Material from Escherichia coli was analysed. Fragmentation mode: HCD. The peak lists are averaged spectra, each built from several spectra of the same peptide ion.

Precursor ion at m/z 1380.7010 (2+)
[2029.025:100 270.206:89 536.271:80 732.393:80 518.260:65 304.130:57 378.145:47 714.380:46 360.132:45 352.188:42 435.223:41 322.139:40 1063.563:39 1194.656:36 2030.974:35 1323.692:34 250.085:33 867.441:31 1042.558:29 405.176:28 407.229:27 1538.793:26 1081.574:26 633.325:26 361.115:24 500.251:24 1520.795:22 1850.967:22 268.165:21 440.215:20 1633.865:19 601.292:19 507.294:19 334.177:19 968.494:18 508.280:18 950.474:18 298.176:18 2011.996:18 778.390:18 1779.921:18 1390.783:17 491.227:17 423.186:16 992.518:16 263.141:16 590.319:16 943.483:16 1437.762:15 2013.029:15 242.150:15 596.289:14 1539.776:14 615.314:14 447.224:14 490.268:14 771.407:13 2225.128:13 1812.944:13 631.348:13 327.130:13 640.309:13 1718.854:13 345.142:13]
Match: ASYITPVPGGVGPMTVATLIENTLQAC[+57.0215] 0.90
Theoretical neutral mass: 2759.3874 Da; Intensity explained: 58%; Cleavages seen: 11 of 26; From protein: Bifunctional protein FolD (folD, P24186); Position in protein: 253-279; Protein's organism: Escherichia coli; Order not shown by the fragments: A1-Y3, P8-G10, G12-L19, I20-T23, A26-C27
Marked peaks:
ion	m/z
int LQ	242.150
y2	250.085
int TPV	298.176
b3-H2O	304.130
b3	322.139
int ENT-H2O	327.130
int ENT	345.142
y3-H2O	360.132
y3-NH3	361.115
y3	378.145
a4	407.229
b4	435.223
y4	491.227
int PMTVA	500.251
int PVPGGV	507.294
a5	508.280
b5-H2O	518.260
b5	536.271
int PMTVAT	601.292
b6-H2O	615.314
b6	633.325
b7-H2O	714.380
b7	732.393
b10	943.483
b11	1042.558
b12-H2O	1081.574
y16	1718.854
b19	1812.944
y20-NH3	2011.996
y20-NH3 iso1	2013.029
y20	2029.025
y22	2225.128